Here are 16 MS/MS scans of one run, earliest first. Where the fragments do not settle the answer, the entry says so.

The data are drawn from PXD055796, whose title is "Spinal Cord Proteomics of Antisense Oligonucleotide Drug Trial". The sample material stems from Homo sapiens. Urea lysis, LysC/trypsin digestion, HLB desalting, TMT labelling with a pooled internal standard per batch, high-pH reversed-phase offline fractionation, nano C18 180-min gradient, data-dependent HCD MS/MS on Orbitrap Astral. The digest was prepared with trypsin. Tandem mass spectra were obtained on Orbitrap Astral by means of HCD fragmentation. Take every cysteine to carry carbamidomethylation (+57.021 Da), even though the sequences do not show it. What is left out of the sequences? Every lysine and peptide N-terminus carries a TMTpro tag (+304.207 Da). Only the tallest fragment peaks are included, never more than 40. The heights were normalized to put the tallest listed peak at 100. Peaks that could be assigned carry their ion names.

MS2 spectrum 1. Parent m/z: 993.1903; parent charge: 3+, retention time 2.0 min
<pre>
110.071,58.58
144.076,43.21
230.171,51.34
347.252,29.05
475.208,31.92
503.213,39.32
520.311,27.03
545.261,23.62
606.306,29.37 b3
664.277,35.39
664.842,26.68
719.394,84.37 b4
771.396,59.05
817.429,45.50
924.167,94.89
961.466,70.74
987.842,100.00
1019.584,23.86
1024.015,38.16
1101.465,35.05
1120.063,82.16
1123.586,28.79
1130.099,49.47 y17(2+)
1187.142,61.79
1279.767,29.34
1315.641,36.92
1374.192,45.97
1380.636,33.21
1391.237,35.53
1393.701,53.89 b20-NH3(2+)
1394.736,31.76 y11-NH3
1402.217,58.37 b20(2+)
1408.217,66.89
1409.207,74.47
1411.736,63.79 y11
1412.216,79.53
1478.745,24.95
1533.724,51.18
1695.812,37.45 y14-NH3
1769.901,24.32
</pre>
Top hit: ADDLGKGGN(deam)EESTKTGNAGSR
Match confidence: very weak, 35%
Other contenders: ADDLGKGGNEESTKTGN(deam)AGSR (very weak, 5%)
Positional isomers that this scan does not fully resolve.

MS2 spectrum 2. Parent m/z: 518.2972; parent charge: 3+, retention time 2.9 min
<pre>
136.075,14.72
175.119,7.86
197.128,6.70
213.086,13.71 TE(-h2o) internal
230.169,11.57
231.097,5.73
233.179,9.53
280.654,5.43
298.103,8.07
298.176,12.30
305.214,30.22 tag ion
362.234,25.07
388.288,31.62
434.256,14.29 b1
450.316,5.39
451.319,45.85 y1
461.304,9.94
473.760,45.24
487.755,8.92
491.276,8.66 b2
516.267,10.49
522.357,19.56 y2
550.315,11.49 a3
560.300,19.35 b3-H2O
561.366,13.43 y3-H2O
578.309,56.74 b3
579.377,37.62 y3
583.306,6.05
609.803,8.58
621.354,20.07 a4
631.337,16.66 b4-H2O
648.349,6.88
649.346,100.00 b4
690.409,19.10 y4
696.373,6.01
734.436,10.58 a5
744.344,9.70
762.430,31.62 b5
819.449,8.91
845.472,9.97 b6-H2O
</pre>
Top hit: EGSALTE(-h2o)GAK
Match confidence: weak, 50%
Other contenders: EGSALT(-h2o)EGAK (weak, 40%)
Positional isomers that this scan does not fully resolve.

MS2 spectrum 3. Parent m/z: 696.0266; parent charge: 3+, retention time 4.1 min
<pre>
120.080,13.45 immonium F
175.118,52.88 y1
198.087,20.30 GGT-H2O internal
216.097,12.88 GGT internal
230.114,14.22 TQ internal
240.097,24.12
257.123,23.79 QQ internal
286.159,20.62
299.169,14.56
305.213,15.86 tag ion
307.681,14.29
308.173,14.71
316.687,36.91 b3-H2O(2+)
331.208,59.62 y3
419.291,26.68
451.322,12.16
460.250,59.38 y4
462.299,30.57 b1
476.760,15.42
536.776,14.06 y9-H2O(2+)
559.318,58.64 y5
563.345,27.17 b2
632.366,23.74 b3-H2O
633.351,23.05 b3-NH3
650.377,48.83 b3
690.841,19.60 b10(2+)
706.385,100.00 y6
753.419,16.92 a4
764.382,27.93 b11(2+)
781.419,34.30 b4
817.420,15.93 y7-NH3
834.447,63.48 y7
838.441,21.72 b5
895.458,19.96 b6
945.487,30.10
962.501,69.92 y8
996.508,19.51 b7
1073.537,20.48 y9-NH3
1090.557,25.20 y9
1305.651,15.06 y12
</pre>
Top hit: R(cit)TSMGGTQQQFVEGVR
Match confidence: strong, 90%

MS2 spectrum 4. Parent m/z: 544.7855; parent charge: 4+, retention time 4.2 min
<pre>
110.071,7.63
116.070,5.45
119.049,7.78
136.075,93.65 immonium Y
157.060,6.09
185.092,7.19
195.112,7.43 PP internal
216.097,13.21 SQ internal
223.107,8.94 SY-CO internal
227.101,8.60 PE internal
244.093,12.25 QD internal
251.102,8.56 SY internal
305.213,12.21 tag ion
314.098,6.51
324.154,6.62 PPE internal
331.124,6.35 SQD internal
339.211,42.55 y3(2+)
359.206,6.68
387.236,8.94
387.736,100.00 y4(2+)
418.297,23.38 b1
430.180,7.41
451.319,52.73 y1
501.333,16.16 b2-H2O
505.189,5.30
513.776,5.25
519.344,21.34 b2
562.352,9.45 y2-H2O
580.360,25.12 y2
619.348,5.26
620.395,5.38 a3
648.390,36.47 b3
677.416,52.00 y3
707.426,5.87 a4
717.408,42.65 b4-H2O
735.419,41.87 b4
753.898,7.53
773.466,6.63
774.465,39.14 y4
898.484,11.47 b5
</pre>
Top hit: LTESYSSSQDPPEK
Match confidence: very strong, 99%

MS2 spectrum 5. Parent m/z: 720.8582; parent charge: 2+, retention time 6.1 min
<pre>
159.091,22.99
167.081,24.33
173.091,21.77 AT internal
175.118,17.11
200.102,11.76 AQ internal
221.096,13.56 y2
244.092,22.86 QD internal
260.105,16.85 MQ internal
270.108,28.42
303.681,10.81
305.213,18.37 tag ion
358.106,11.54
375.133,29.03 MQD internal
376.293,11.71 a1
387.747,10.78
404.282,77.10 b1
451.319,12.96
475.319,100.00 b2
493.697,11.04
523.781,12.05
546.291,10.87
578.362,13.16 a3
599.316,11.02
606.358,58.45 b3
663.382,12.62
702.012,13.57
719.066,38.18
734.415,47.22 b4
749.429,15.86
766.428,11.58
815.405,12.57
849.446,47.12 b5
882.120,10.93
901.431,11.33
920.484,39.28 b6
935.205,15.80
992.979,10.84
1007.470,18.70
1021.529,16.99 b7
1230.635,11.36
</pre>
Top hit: VAMQDATAQMA
Match confidence: very strong, 99%

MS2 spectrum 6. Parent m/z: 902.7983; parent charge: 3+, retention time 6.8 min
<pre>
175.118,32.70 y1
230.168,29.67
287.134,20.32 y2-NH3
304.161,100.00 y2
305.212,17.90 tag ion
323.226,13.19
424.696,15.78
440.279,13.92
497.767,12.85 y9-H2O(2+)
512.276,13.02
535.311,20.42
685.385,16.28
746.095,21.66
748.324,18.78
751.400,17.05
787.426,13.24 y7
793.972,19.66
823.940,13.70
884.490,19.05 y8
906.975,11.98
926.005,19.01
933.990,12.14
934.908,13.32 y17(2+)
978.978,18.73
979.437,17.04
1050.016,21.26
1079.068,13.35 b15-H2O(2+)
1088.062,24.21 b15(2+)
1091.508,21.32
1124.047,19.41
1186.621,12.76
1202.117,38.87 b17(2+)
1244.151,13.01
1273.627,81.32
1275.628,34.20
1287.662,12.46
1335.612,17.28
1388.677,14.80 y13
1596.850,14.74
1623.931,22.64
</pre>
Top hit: KTDDVEAMSSQPALALDER, carrying a sodium ion in place of a proton (+21.982 Da) at an undetermined site
Match confidence: weak, 40%

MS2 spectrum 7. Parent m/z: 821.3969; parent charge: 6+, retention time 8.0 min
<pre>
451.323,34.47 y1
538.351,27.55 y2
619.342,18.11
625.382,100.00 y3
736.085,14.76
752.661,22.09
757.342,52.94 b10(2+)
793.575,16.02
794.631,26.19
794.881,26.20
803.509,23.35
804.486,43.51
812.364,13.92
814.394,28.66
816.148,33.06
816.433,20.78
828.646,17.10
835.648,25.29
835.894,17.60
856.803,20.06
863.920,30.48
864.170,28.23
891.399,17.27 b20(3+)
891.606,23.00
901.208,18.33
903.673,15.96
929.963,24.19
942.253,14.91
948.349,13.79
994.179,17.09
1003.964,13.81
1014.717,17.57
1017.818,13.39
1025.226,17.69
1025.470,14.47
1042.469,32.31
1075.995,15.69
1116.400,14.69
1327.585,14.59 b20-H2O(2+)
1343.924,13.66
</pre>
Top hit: VHTECCHGDLLECADDRADLAKYICENQDSISSK via the M+1 peak
Match confidence: weak, 55%

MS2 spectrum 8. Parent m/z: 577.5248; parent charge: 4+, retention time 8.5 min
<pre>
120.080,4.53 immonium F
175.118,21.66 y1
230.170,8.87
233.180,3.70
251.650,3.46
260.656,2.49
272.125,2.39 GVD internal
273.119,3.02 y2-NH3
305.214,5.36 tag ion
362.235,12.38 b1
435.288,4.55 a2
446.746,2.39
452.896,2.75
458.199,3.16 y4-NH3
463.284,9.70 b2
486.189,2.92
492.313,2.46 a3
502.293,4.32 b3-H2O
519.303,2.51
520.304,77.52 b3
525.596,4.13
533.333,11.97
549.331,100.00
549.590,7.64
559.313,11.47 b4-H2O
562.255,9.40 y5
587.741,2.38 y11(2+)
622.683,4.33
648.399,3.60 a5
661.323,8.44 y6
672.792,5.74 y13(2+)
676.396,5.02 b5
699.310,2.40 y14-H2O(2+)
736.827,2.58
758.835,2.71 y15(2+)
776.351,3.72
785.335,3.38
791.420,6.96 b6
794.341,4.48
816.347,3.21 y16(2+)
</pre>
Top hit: GTGGVDTAAVGGVFDVSNADR plus a calcium ion in place of two protons (+37.947 Da), site not determined
Match confidence: strong, 90%

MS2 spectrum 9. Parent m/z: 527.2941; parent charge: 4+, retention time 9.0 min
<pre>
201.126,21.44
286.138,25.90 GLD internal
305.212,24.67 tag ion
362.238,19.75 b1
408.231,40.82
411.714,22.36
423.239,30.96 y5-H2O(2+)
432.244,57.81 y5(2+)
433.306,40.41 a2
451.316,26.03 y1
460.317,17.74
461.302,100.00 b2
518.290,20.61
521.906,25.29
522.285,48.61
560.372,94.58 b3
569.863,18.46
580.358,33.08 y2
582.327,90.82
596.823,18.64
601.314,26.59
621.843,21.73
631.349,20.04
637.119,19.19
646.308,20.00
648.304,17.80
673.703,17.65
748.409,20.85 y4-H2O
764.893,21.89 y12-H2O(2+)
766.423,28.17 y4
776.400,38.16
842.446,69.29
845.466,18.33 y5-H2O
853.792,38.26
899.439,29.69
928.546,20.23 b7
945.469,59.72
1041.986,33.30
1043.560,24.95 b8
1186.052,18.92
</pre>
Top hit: GVVTN(-nh3)GLDLSPADEK
Match confidence: moderate, 70%

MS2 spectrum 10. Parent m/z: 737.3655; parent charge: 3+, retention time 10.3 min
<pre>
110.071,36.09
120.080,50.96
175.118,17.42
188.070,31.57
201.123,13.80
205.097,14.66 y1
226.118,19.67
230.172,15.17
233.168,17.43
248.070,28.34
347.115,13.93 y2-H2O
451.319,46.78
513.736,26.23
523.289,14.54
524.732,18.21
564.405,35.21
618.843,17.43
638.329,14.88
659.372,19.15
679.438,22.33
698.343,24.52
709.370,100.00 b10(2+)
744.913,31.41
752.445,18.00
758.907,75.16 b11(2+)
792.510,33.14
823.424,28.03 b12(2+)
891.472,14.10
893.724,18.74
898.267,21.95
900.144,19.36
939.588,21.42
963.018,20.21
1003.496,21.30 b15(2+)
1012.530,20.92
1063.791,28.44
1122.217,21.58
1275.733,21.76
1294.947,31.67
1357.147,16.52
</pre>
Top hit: RLDYQEGPPGVEISCW
Match confidence: moderate, 80%

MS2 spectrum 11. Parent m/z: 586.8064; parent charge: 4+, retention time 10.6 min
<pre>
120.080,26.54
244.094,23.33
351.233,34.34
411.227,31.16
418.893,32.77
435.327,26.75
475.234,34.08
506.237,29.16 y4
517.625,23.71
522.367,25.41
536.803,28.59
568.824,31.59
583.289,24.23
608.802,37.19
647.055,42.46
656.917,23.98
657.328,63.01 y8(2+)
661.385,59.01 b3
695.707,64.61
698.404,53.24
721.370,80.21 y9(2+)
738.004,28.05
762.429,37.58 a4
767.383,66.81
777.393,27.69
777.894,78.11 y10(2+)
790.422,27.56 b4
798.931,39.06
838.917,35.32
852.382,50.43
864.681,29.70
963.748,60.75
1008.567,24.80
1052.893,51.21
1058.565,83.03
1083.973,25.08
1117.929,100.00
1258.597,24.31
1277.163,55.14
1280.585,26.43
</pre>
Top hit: LQDEIQN(deam)MKEEMAR
Match confidence: weak, 45%

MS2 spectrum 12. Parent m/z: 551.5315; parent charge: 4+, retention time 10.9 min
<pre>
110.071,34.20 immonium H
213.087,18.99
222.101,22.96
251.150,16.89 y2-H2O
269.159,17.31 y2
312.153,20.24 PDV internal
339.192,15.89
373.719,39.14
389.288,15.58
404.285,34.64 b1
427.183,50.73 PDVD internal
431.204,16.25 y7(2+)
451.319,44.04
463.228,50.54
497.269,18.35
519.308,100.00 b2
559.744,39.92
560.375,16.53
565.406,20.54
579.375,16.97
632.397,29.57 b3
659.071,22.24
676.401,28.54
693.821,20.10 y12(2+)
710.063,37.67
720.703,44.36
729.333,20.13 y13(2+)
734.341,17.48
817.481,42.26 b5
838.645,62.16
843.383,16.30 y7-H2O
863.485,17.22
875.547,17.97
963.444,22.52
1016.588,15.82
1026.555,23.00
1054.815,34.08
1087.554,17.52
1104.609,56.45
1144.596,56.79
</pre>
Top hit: VDINAPDVDVHGPDWHL
Match confidence: strong, 90%

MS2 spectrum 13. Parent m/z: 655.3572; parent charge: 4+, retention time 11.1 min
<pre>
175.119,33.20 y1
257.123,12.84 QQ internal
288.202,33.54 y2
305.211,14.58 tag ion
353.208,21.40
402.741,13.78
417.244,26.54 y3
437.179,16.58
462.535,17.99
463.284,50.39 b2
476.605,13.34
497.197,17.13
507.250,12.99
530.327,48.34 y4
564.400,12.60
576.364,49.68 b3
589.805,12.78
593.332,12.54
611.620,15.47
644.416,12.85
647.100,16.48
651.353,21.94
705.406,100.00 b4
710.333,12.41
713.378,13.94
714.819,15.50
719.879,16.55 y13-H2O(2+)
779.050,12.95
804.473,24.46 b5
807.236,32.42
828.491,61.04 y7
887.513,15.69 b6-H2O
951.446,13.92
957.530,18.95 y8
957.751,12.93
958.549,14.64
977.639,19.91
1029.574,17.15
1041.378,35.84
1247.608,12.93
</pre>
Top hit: ASLEVTQQQATQAEGQLLELR via the M+1 peak
Match confidence: very strong, 99%

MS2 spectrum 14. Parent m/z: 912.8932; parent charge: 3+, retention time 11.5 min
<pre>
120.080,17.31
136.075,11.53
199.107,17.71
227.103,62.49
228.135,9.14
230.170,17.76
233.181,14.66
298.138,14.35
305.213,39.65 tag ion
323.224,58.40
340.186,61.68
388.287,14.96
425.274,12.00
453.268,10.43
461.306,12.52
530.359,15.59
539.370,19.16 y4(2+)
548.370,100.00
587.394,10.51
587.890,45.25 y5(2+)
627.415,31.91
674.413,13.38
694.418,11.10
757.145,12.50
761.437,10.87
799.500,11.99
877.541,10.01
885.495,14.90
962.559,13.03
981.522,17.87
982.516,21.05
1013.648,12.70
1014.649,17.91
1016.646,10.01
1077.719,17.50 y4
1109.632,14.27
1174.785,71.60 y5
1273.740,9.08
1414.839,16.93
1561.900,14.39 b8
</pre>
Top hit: RESKPEEPPPPKK via the M+1 peak
Match confidence: very weak, 20%
Other contenders: GRLGSFHELLLEPPKK via the M+3 peak (very weak, 15%)
The fragments do not clearly separate these candidates.

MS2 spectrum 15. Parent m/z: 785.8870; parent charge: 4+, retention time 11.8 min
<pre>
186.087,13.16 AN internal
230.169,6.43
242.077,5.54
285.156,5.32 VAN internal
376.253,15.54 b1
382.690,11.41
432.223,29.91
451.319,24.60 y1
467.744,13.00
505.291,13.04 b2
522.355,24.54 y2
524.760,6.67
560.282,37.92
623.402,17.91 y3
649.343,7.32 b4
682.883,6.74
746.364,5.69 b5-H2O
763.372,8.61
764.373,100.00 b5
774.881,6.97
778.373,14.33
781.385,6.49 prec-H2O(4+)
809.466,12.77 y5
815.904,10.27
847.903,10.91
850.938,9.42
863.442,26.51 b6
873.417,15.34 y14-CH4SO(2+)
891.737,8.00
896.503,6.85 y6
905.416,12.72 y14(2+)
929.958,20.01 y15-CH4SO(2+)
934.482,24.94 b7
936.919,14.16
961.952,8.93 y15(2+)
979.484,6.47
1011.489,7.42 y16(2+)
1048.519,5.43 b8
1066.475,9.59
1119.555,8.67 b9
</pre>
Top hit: AEGSDVANAVLDGADCIM(ox)LSGETAK + a sodium ion in place of a proton (+21.982 Da) (site open)
Match confidence: strong, 90%

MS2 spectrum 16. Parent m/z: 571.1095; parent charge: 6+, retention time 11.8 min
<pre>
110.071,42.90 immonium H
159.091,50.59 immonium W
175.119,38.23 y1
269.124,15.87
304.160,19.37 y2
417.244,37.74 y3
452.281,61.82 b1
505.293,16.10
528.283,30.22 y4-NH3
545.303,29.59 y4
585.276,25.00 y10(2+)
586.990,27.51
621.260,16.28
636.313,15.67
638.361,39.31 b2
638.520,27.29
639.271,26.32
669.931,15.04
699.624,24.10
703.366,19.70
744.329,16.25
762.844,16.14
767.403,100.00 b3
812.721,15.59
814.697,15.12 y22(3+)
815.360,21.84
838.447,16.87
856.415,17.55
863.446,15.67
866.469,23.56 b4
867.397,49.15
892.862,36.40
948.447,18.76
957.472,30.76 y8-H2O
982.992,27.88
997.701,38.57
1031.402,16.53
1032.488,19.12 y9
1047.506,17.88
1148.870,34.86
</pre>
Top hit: FWEVISDEHGIDPTGTYHGDSDLQLER via the M+1 peak
Match confidence: strong, 90%